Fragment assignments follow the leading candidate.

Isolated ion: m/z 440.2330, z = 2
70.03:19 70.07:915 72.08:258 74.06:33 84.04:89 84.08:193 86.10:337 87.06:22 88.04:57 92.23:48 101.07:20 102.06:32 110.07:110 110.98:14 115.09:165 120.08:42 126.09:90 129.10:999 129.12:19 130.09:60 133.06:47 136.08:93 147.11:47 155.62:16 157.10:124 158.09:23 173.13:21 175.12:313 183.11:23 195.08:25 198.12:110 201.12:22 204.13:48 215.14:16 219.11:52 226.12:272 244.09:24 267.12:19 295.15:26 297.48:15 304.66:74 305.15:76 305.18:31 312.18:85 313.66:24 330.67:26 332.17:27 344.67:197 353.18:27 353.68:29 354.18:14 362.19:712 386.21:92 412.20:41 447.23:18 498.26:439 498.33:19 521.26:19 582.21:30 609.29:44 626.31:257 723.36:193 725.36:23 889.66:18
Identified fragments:
mz,ion
129.10,a2
70.07,Imm-P
362.19,y5²⁺
498.26,y3
175.12,y1
226.12,int PQ
72.08,Imm-V
626.31,y4
723.36,y5
157.10,b2
110.07,Imm-H
198.12,int PQ-CO
84.04,Imm-Q-NH3
312.18,y2
305.15,y4-NH3²⁺
609.29,y4-NH3
412.20,int PQW
353.18,b6²⁺
295.15,y2-NH3
313.66,y4²⁺
158.09,y1-NH3
101.07,Imm-Q
Top hit: GVPQWHR
Confidence: 95%
Elemental formula: C40H58N14O9
Calculated mass: 878.4511 Da
Matched intensity: 70%
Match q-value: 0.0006
Protein match: Larval serum protein 2 (Lsp2, Q24388)
Location: 304-310
Termini: one end was not made by the enzyme

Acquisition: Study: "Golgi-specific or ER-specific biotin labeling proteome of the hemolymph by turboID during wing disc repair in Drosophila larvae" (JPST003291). The origin of the sample is Drosophila melanogaster. The proteins had been digested by trypsin. MS2 spectra: HCD, acquired on Q Exactive.